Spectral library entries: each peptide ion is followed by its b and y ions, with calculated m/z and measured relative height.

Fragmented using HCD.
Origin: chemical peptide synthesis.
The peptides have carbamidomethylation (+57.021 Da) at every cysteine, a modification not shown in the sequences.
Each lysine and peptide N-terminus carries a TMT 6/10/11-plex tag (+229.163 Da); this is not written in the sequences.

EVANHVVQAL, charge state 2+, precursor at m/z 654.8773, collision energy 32
390.714 : 100% "b_5^2"
440.248 : 56% "b_6^2"
489.782 : 36% "b_7^2"
553.811 : 31% "b_8^2"
643.361 : 30% "b_4"
780.420 : 21% "b_5"
589.330 : 16% "b_9^2"
879.489 : 13% "b_6"
978.557 : 6% "b_7"
132.102 : 4% "y_1"
331.198 : 4% "y_3"
529.318 : 4% "b_3"
430.266 : 3% "y_4"
359.213 : 2% "b_1"
458.281 : 2% "b_2"
203.139 : 1% "y_2"

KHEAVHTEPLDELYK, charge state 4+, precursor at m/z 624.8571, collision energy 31
539.339 : 100% "y_2"
695.896 : 84% "b_8^2"
615.668 : 61% "b_12^3"
572.654 : 59% "b_11^3"
376.276 : 43% "y_1"
496.617 : 30% "b_9^3"
896.493 : 30% "y_5"
464.266 : 28% "b_8^3"
652.423 : 28% "y_3"
580.851 : 26% "b_6^2"
858.478 : 23% "b_11^2"
781.466 : 21% "y_4"
922.999 : 21% "b_12^2"
553.818 : 18% "y_7^2"
512.321 : 16% "b_5^2"
1106.630 : 13% "y_7"
631.375 : 10% "b_7^2"
421.252 : 8% "b_7^3"
534.312 : 8% "b_10^3"
800.964 : 8% "b_10^2"
653.363 : 7% "b_13^3"
1009.577 : 7% "y_6"
270.173 : 5% "y_2^2"
387.570 : 5% "b_6^3"
462.787 : 5% "b_4^2"
618.340 : 5% "y_8^2"
979.541 : 5% "b_13^2"
1023.635 : 5% "b_5"
427.268 : 3% "b_3^2"
744.422 : 3% "b_9^2"
924.567 : 2% "b_4"

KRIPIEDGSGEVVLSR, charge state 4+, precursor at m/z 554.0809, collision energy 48
175.119 : 100% "y_1"
474.303 : 92% "y_4"
375.235 : 87% "y_3"
262.151 : 46% "y_2"
655.913 : 39% "b_7^2"
372.268 : 35% "b_2^2"
573.372 : 33% "y_5"
437.611 : 29% "b_7^3"
598.400 : 16% "b_6^2"
684.424 : 15% "b_8^2"
399.269 : 11% "b_6^3"
456.619 : 11% "b_8^3"
248.515 : 10% "b_2^3"
318.560 : 10% "b_4^3"
294.218 : 9% "b_1^2"
533.879 : 9% "b_5^2"
477.337 : 8% "b_4^2"
756.451 : 8% "b_10^2"
727.940 : 7% "b_9^2"
759.436 : 7% "y_7"
587.428 : 6% "b_1"
702.414 : 6% "y_6"
356.255 : 5% "b_5^3"
428.810 : 5% "b_3^2"
820.972 : 4% "b_11^2"
903.489 : 4% "y_9"
485.629 : 2% "b_9^3"
846.468 : 2% "y_8"
286.209 : 1% "b_3^3"
743.529 : 1% "b_2"

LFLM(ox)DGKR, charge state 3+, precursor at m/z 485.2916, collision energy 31
295.203 : 100% "y_3^2"
352.716 : 18% "y_4^2"
603.407 : 10% "b_3"
490.323 : 8% "b_2"
865.469 : 8% "b_5"
175.119 : 5% "y_1"
343.254 : 5% "b_1"
556.310 : 2% "y_7^2"
640.378 : 2% "b_7^2"
750.442 : 2% "b_4"
589.398 : 1% "y_3"

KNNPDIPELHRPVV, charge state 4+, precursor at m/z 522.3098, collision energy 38
514.300 : 100% "b_5^2"
408.261 : 28% "b_3^2"
570.843 : 17% "b_6^2"
607.367 : 10% "y_5"
946.547 : 8% "y_8"
473.777 : 7% "y_8^2"
720.452 : 7% "y_6"
470.309 : 6% "y_4"
304.187 : 5% "y_5^2"
683.890 : 5% "b_8^2"
351.239 : 4% "b_2^2"
849.494 : 4% "y_7"
360.729 : 3% "y_6^2"
118.086 : 1% "y_1"
294.218 : 1% "b_1^2"
314.207 : 1% "y_3"
456.787 : 1% "b_4^2"

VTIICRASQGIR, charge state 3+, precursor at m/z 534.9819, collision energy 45
175.119 : 100% "y_1"
430.286 : 65% "b_2"
543.370 : 44% "b_3"
329.239 : 35% "b_1"
631.352 : 27% "y_6"
656.454 : 16% "b_4"
560.315 : 15% "y_5"
658.371 : 14% "b_10^2"
345.224 : 7% "y_3"
473.283 : 5% "y_4"
486.797 : 5% "b_6^2"
565.831 : 5% "b_8^2"
629.861 : 5% "b_9^2"
816.485 : 5% "b_5"
288.203 : 4% "y_2"
474.246 : 4% "y_8^2"
587.330 : 4% "y_10^2"
637.854 : 4% "y_11^2"

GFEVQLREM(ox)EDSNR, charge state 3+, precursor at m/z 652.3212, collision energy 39
376.194 : 100% "y_3"
563.303 : 57% "b_3"
175.119 : 54% "y_1"
662.371 : 24% "b_4"
434.260 : 15% "b_2"
491.221 : 15% "y_4"
530.311 : 15% "b_7^2"
790.430 : 15% "b_5"
620.263 : 11% "y_5"
287.192 : 9% "b_1"
289.162 : 7% "y_2"
594.832 : 7% "b_8^2"
903.514 : 4% "b_6"
833.901 : 2% "b_12^2"
890.922 : 2% "b_13^2"

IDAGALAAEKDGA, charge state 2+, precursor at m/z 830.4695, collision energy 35
458.281 : 100% "b_2"
343.254 : 42% "b_1"
757.435 : 42% "b_11^2"
657.377 : 36% "b_5"
619.361 : 28% "y_4"
770.461 : 25% "b_6"
586.340 : 21% "b_4"
841.498 : 21% "b_7"
529.318 : 20% "b_3"
819.441 : 20% "y_6"
890.478 : 18% "y_7"
748.404 : 15% "y_5"
1202.658 : 15% "y_11"
912.535 : 10% "b_8"
1317.685 : 10% "y_12"
1003.562 : 9% "y_8"
1041.578 : 9% "b_9"
1131.621 : 9% "y_10"
699.922 : 8% "b_10^2"
785.946 : 4% "b_12^2"
1074.599 : 4% "y_9"

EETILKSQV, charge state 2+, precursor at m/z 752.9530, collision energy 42
589.303 : 100% "b_3"
702.387 : 80% "b_4"
359.213 : 52% "b_1"
815.471 : 51% "b_5"
488.255 : 49% "b_2"
690.435 : 33% "y_4"
586.868 : 27% "b_6^2"
803.519 : 24% "y_5"
630.384 : 19% "b_7^2"
1017.651 : 16% "y_7"
694.414 : 12% "b_8^2"
916.603 : 9% "y_6"
1146.693 : 9% "y_8"

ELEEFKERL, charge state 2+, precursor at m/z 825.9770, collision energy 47
359.213 : 100% "b_1"
601.339 : 39% "b_3"
730.382 : 39% "b_4"
472.297 : 29% "b_2"
288.203 : 22% "y_2"
877.450 : 14% "b_5"
921.572 : 9% "y_5"
1050.615 : 9% "y_6"
1179.657 : 7% "y_7"
590.332 : 4% "y_7^2"
1292.741 : 4% "y_8"